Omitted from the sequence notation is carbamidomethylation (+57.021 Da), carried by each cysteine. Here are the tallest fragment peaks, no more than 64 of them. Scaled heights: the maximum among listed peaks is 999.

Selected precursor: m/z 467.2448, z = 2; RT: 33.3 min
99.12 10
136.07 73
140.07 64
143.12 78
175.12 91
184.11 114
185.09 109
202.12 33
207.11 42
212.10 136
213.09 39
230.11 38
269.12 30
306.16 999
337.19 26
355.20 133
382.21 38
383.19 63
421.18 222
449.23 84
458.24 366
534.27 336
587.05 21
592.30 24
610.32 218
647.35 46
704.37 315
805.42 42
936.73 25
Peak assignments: y2 (306.16), parent-H2O^2 (458.24), y4 (534.27), y6 (704.37), y3 (421.18), b6-H2O (610.32), b2-H2O (212.10), y1 (175.12), b4-NH3 (383.19), y5 (647.35), y7 (805.42), b2-NH3 (213.09), b4-H2O (382.21), b2 (230.11), a2 (202.12), b3-H2O (269.12)
First choice: QTGLLDMR
Match probability: 0.99
Chemical formula: C38H68N12O13S
Share of listed intensity explained: 79%
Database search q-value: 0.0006
Observed mass: 932.475 Da
Order not fixed by the main ion series: none

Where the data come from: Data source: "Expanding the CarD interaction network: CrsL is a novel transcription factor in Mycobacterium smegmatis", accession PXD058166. Material from Mycolicibacterium smegmatis was analysed. Recorded for this sample: material: cells; genotype: CarD-FLAG; treatment: anhydrotetracycline induction; dose: 1 ng/mL anhydrotetracycline; time: exponential phase (6 h); medium: Middlebrook 7H9 with 0.2% glycerol and 0.05% Tween 80; extract: anti-FLAG immunoprecipitation eluate. The protease used was trypsin. Spectra were recorded on Orbitrap Fusion Lumos using HCD fragmentation.